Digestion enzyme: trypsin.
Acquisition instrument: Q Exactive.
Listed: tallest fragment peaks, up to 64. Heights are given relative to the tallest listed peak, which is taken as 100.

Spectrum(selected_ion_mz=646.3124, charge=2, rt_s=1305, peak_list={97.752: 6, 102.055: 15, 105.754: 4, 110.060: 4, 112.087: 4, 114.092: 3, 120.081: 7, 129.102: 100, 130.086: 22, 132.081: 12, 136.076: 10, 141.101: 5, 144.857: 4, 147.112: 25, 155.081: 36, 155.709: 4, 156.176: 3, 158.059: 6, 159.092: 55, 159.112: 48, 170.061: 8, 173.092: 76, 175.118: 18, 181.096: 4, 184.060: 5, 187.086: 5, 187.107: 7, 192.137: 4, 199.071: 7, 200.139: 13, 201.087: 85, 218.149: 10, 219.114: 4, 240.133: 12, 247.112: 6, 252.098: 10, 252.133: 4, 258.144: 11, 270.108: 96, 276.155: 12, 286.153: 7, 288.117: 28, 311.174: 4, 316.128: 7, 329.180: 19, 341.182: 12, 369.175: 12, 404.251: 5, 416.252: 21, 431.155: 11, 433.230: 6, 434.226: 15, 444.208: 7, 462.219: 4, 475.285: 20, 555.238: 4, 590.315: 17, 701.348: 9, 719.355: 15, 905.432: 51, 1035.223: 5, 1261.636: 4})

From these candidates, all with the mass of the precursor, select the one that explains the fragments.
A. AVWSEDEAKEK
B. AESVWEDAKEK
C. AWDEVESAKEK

AESVWEDAKEK (B). b and y ions matched in the spectrum: 5 for A, 9 for B and 4 for C.

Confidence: 0.99
Interpreted peaks: 129.102 -> y1-H2O, 270.108 -> b3-H2O, 201.087 -> b2, 173.092 -> a2, 159.092 -> Imm-W, 905.432 -> y7, 159.112 -> internal SV-CO, 288.117 -> b3, 147.112 -> y1, 130.086 -> y1-NH3, 475.285 -> y4, 329.180 -> internal AKE, 590.315 -> y5, 719.355 -> y6, 102.055 -> Imm-E, 200.139 -> internal AK, 369.175 -> b4-H2O, 276.155 -> y2, 431.155 -> internal WED, 258.144 -> y2-H2O, 701.348 -> y6-H2O, 444.208 -> y7-H2O 2+, 187.107 -> internal SV, 316.128 -> internal WE, 286.153 -> internal VW, 404.251 -> y3